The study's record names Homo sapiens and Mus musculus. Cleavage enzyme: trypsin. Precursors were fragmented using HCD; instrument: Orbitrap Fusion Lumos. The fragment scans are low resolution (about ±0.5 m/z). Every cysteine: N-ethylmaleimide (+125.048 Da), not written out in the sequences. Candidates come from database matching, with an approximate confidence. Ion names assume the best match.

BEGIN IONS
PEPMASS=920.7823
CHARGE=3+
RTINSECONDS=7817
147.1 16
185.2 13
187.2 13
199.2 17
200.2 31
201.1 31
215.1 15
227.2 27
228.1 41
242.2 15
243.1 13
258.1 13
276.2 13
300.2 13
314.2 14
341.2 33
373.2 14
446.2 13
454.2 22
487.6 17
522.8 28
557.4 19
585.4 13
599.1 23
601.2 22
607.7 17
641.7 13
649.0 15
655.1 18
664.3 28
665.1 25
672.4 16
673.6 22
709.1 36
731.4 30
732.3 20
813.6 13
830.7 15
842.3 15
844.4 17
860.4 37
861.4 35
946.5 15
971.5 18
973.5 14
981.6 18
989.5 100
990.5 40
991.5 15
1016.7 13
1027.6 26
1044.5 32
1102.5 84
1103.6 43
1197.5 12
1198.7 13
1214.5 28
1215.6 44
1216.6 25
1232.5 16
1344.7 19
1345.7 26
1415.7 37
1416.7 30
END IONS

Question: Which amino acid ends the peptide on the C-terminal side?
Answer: Residue: lysine (K).

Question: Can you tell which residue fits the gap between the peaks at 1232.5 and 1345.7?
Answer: The spacing of 113.2 matches leucine or isoleucine (L/I), whose residue mass is 113.1.

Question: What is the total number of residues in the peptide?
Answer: 25 residues.

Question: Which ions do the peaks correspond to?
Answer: 147.1 [y1 +K], 276.2 [y2 +E], 446.2 [y4 +GL], 731.4 [y6 +CG], 860.4 [y7 +E], 989.5 [y8 +E], 1102.5 [y9 +I], 1215.6 [y10 +I], 1344.7 [y11 +E], 1415.7 [y12 +A], 1016.7 [y18++], 228.1 [b2 +NI], 341.2 [b3 +L], 601.2 [b5 +IM[Oxidation]], 672.4 [b6 +A], 844.4 [b8 +GD], 973.5 [b9 +E], 1044.5 [b10 +A], 1232.5 [b12 +ST], 1345.7 [b13 +I], 673.6 [b13++], 709.1 [b14++ +A], 258.1 [y2-H2O], 842.3 [y7-H2O], 1197.5 [y10-H2O], 1198.7 [y10-NH3], 1027.6 [b10-NH3], 607.7 [b12-H2O++], 200.2 [a2], 990.5 [y8 isotope], 1103.6 [y9 isotope], 1216.6 [y10 isotope]

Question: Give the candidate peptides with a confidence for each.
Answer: NILIM[Oxidation]AGDEASTIAEIIEECGGLEK
Estimated probability: 99%
Other possibilities: none close

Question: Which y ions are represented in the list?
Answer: y1, y2, y4, y6, y7, y8, y9, y10, y11, y12 and y18.

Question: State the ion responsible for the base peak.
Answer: mz=989.5; ion=y8; description=the last 8 residues (EECGGLEK), charge 1+

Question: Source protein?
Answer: Importin subunit alpha-4 (KPNA3, O00505, Homo sapiens), residues 437 to 461; number of other genes with the same peptide: 1.